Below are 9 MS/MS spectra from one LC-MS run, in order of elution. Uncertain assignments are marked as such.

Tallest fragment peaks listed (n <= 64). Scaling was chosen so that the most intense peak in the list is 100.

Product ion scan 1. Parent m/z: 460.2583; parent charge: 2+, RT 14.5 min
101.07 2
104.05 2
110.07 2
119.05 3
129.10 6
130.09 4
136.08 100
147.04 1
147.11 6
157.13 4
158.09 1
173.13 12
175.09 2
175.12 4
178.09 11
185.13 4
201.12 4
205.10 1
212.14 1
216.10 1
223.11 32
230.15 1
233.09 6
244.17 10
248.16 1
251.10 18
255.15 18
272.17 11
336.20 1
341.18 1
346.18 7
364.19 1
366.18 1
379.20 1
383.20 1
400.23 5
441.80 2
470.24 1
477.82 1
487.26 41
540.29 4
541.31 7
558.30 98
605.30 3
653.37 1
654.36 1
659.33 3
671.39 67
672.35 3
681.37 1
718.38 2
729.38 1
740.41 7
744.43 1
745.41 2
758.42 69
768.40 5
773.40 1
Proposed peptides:
  RGIVDMTK [45%]
Fragment annotation: 104.05: immonium M; 129.10: y(1)-H2O; 130.09: y(1)-NH3; 147.11: y(1); 230.15: y(2)-H2O; 248.16: y(2); 379.20: y(3); 541.31: b(5); 672.35: b(6); 745.41: a(7); 773.40: b(7)
Further peaks fit a co-eluting peptide: YSIASQPR (2+), giving 175.12: y(1); 251.10: b(2); 272.17: y(2); 364.19: b(3); 400.23: y(3); 487.26: y(4); 558.30: y(5); 671.39: y(6); 758.42: y(7)

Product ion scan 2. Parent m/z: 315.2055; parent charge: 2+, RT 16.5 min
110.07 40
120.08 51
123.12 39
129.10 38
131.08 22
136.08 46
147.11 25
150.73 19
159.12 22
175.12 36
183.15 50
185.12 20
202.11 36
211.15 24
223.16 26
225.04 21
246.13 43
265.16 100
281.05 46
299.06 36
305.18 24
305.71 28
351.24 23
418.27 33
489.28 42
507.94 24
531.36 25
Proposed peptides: not identified

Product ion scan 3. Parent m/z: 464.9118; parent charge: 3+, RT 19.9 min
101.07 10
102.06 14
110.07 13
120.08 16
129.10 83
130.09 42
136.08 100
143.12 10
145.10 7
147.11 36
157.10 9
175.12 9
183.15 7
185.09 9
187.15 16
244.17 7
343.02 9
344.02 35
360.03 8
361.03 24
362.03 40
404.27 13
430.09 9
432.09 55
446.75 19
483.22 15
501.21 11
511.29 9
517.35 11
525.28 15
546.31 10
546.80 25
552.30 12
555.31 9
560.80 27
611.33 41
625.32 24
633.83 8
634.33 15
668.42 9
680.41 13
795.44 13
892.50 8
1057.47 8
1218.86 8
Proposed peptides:
  QTGVDPDYITRK [98%]
Explained intensity: 41%
Cleavages seen: 6 of 11
Taxon: Saccharomyces cerevisiae
Stretches of unproven order: Q1-D5, T10-R11
Fragment annotation: 101.07: a(1); 129.10: y(1)-H2O; 130.09: y(1)-NH3; 136.08: immonium Y; 147.11: y(1); 404.27: y(3); 446.75: y(7)++; 483.22: b(5)-H2O; 517.35: y(4); 680.41: y(5); 795.44: y(6); 892.50: y(7)

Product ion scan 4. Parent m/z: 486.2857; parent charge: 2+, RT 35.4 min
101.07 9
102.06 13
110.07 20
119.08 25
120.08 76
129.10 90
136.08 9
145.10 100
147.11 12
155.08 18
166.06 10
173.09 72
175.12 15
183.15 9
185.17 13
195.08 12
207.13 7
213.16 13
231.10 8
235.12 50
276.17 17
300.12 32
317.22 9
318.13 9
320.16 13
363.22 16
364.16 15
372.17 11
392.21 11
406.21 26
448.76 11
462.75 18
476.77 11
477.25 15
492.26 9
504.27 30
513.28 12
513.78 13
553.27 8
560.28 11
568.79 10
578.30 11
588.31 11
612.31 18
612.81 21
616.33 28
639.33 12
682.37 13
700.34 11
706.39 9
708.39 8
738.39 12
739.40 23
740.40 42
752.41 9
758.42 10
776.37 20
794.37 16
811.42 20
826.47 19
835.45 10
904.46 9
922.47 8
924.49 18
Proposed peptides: no confident match

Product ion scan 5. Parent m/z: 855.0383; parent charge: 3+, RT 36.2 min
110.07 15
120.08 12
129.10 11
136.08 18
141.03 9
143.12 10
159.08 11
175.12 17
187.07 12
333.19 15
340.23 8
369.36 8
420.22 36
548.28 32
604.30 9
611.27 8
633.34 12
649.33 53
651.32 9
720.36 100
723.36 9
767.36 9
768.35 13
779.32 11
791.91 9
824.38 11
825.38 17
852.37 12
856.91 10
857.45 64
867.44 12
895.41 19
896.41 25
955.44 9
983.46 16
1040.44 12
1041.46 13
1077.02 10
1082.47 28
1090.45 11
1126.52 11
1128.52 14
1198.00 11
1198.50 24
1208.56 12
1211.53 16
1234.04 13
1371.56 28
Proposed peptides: none found

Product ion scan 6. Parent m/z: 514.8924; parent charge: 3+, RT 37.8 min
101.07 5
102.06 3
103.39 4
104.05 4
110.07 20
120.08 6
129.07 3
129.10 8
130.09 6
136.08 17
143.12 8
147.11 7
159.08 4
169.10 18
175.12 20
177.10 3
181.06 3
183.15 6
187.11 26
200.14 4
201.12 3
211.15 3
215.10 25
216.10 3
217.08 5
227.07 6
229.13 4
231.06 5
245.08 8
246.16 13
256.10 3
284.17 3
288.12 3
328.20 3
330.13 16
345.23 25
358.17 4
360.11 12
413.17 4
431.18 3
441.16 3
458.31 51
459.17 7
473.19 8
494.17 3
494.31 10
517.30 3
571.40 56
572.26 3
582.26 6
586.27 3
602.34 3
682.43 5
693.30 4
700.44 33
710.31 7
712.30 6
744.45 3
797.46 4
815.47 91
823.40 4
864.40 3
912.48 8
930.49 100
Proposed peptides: no peptide assigned

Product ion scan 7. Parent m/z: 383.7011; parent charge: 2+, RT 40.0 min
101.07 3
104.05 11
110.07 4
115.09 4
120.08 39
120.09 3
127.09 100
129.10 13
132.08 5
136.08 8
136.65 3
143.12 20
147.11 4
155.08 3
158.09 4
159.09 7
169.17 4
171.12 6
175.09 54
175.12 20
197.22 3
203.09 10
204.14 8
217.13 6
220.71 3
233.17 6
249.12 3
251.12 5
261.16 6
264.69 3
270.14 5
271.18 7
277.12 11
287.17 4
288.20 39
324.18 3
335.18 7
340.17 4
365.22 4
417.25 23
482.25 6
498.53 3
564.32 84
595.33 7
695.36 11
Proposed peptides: no confident match

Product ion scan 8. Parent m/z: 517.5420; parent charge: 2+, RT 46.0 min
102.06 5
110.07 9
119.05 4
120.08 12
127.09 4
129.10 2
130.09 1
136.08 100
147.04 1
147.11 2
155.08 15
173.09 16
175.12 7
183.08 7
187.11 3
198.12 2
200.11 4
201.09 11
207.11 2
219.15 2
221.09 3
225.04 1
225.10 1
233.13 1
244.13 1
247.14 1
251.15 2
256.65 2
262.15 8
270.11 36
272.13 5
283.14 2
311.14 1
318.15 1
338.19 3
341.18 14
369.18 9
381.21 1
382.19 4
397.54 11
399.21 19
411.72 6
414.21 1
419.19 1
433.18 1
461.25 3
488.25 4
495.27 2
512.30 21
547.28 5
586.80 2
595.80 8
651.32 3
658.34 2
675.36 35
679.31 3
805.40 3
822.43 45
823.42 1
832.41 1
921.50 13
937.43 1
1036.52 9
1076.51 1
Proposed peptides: none found

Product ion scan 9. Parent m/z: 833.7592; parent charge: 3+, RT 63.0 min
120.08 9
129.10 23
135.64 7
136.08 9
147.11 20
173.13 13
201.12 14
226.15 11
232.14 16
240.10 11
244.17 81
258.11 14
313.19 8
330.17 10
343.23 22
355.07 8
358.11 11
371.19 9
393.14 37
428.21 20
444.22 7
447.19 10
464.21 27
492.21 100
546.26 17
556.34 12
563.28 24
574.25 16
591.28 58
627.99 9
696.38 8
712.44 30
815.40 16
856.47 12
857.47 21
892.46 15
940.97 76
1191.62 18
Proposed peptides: unknown

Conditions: The sample material stems from Saccharomyces cerevisiae. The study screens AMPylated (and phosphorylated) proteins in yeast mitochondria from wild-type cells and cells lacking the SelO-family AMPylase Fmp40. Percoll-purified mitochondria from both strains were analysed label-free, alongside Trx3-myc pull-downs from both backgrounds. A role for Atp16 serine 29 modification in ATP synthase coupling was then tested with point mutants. Proteolysis: trypsin. The fragmentation method was HCD.